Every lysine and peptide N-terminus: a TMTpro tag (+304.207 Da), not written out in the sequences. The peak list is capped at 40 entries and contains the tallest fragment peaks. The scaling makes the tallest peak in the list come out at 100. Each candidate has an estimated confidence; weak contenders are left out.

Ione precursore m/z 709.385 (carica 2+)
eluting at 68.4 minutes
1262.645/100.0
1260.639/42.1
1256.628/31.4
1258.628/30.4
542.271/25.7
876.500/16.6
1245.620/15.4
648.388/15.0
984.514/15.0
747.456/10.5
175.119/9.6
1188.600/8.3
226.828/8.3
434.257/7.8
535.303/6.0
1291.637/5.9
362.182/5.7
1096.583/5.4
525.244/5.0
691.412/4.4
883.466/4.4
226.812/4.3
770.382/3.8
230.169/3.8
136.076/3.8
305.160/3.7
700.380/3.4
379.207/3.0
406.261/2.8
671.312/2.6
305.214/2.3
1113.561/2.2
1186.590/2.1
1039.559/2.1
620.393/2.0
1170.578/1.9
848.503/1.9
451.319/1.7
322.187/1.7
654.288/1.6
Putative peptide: ETLVEYGFR, high, 99%
Mods: only the fixed ones; Chemical formula: C59[13C]7H101N13[15N]2O19; Monoisotopic mass: 1416.7574 Da; Bond coverage: 8 of 8; Neutral mass: 1416.755 Da
Fragment assignments:
1262.645/100.0 = none
1260.639/42.1 = none
1256.628/31.4 = none
1258.628/30.4 = none
542.271/25.7 = y4
876.500/16.6 = b5
1245.620/15.4 = none
648.388/15.0 = b3
984.514/15.0 = y8
747.456/10.5 = b4
175.119/9.6 = y1
1188.600/8.3 = none
226.828/8.3 = none
434.257/7.8 = b1
535.303/6.0 = b2
1291.637/5.9 = none
362.182/5.7 = y3-NH3
1096.583/5.4 = b7
525.244/5.0 = y4-NH3
691.412/4.4 = none
883.466/4.4 = y7
226.812/4.3 = none
770.382/3.8 = y6
230.169/3.8 = none
136.076/3.8 = imm(Y)
305.160/3.7 = y2-NH3
700.380/3.4 = p-H2O^2
379.207/3.0 = y3
406.261/2.8 = a1
671.312/2.6 = y5
305.214/2.3 = cleaved tag
1113.561/2.2 = none
1186.590/2.1 = none
1039.559/2.1 = b6
620.393/2.0 = a3
1170.578/1.9 = none
848.503/1.9 = a5
451.319/1.7 = none
322.187/1.7 = y2
654.288/1.6 = y5-NH3

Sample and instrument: Protein digestion was performed with trypsin. Instrument | Orbitrap Fusion Lumos.